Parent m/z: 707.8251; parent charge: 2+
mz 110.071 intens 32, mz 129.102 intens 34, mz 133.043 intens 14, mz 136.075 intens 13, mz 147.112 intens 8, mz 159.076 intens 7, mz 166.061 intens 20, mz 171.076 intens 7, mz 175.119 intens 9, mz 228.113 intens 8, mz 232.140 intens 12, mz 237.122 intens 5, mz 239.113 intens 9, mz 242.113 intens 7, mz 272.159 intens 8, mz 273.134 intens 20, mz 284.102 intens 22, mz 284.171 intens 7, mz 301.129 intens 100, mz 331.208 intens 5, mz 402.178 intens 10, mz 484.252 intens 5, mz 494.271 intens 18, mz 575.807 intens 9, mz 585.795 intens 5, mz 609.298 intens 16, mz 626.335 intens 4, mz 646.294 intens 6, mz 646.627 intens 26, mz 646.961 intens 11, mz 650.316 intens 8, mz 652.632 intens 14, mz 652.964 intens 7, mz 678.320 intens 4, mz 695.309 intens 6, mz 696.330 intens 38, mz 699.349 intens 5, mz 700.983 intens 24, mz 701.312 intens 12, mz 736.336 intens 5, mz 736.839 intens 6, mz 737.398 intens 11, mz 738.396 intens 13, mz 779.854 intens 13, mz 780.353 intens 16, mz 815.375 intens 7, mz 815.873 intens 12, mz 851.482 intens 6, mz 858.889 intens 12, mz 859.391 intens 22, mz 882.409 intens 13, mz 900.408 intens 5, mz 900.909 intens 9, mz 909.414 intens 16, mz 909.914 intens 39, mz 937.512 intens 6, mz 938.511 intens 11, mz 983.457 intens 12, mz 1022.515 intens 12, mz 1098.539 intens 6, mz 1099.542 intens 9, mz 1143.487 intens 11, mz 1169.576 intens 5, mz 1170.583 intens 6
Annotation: 110.071 = Imm-H | 129.102 = y1-H2O | 133.043 = Imm-C(cam) | 147.112 = y1 | 159.076 = b2 | 272.159 = b3 | 284.171 = y2 | 484.252 = y4 | 678.320 = y6-H2O | 696.330 = y6 | 701.312 = b6-H2O | 882.409 = y7 | 983.457 = y8 | 1143.487 = y9
Proposed sequence: TGIC[+57.0215]TWPDEAHK
P(correct): 99%
Elemental formula: C61H91N17O20S
Share of listed intensity explained: 24%
Cleavages seen: 8 of 11
Order not shown by the fragments: T1-G2, P7-D8, E9-A10

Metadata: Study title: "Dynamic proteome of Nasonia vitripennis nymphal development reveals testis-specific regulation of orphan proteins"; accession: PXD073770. Organism: Nasonia vitripennis. Digestion was done with trypsin. Acquisition was done on Q Exactive HF.